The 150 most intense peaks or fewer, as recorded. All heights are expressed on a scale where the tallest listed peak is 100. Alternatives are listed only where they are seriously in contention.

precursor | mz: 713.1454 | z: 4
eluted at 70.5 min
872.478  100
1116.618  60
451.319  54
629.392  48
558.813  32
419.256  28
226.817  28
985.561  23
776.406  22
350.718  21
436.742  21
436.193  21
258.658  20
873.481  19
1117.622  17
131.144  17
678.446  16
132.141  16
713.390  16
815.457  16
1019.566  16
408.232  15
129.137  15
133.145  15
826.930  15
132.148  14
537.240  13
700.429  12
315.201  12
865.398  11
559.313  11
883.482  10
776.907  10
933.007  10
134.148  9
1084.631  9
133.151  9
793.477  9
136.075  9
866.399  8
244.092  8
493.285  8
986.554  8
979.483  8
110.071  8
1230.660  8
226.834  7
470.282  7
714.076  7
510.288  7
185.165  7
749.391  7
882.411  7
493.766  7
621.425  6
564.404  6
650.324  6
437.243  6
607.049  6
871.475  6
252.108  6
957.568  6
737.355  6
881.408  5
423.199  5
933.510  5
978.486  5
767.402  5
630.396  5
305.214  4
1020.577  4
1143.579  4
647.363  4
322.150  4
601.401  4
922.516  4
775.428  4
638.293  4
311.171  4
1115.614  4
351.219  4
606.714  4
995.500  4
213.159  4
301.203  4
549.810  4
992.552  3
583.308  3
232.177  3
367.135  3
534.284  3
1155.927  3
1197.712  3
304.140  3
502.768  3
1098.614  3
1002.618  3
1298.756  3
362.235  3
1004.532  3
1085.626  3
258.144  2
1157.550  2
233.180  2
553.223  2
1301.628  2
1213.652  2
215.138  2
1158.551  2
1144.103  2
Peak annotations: 451.319 [y1]; 564.404 [y2]; 621.425 [y3]; 678.446 [y4]; 793.477 [y5]; 922.516 [y6]; 1019.566 [y7]; 510.288 [y7(2+)]; 1116.618 [y8]; 558.813 [y8(2+)]; 1230.660 [y9]; 776.406 [y12(2+)]; 826.930 [y13(2+)]; 933.007 [y15(2+)]; 362.235 [b1]; 419.256 [b2]; 629.392 [b4]; 700.429 [b5]; 815.457 [b6]; 872.478 [b7]; 985.561 [b8]; 1084.631 [b9]; 1197.712 [b10]; 1298.756 [b11]; 1143.579 [b21(2+)]; 1098.614 [y8-18]; 549.810 [y8-18(2+)]; 767.402 [y12-18(2+)]; 601.401 [a4]; 957.568 [a8]; 185.165 [internal-IV-28]; 213.159 [internal-IV]; 215.138 [internal-IT]; 244.092 [internal-ADG]; 252.108 [internal-HN]; 304.140 [internal-PSH-18]; 322.150 [internal-PSH]; 423.199 [internal-TPSH]; 436.193 [internal-PSHN]; 553.223 [internal-PPEDGG]; 110.071 [Imm-H]; 305.214 [whole tag]; 129.137 [reporter ion]; 131.144 [reporter ion]; 132.141 [reporter ion]; 132.148 [reporter ion]; 133.145 [reporter ion]; 133.151 [reporter ion]; 134.148 [reporter ion]; 559.313 [y8(2+) M+1]; 630.396 [b4 M+1]; 776.907 [y12(2+) M+1]; 873.481 [b7 M+1]; 933.510 [y15(2+) M+1]; 1020.577 [y7 M+1]; 1085.626 [b9 M+1]; 1117.622 [y8 M+1]
Peptide: [TMTpro]-GGPLADGIVITPSHNPPEDGGIK[TMTpro]
Confidence in the match: 99%
Modified residues: a TMTpro tag on the N-terminus and a TMTpro tag on K23
Calculated mass: 2848.5580 Da
Mass error: -1.9 ppm
Share of listed intensity explained: 68%
Backbone bonds with an ion: 19 of 22
Measured neutral mass: 2848.552 Da
Order not fixed by the main ion series: P3-L4, P12-H14

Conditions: Proteins were cut into peptides with trypsin. Data acquired on Orbitrap Fusion Lumos.